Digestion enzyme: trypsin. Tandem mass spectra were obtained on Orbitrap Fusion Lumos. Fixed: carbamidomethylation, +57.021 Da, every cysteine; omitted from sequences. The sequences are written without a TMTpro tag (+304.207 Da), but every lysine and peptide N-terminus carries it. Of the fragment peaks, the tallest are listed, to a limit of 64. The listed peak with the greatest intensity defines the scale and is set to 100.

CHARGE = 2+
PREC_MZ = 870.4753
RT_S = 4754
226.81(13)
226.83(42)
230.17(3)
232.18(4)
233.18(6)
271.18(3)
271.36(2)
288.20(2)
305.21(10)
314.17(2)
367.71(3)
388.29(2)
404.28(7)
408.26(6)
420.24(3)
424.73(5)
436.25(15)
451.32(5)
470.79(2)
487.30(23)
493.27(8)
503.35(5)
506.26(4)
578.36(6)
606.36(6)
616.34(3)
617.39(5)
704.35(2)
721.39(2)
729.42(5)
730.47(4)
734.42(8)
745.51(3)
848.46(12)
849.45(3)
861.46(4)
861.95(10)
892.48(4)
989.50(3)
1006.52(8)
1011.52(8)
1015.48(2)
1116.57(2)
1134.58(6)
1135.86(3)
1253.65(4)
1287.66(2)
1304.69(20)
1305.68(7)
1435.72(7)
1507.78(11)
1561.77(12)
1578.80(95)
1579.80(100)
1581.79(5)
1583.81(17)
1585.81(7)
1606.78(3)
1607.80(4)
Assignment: MGLQNYLQ[+0.9840]AQIR
Reliability: 99%
Molecular formula: C70[13C]7H127N19[15N]2O22S | Calculated mass: 1738.9361 Da | Mass error: -0.0 ppm | Backbone bonds with an ion: 9 of 11 | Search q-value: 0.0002 | Observed mass: 1738.936 Da
Matched peaks:
288.20 y2 +IR
487.30 y4 +AQ
616.34 y5 +Q[+0.9840]
729.42 y6 +L
892.48 y7 +Y
1006.52 y8 +N
1134.58 y9 +Q
1304.69 y11 +GL
436.25 b1 +M
493.27 b2 +G
606.36 b3 +L
734.42 b4 +Q
848.46 b5 +N
1011.52 b6 +Y
1253.65 b8 +LQ[+0.9840]
271.18 y2-17
989.50 y8-17
1287.66 y11-17
1435.72 b10-17
408.26 a1
578.36 a3
861.46 prec-18^2+
861.95 prec-17^2+
314.17 LQ[+0.9840]A internal
305.21 tag ion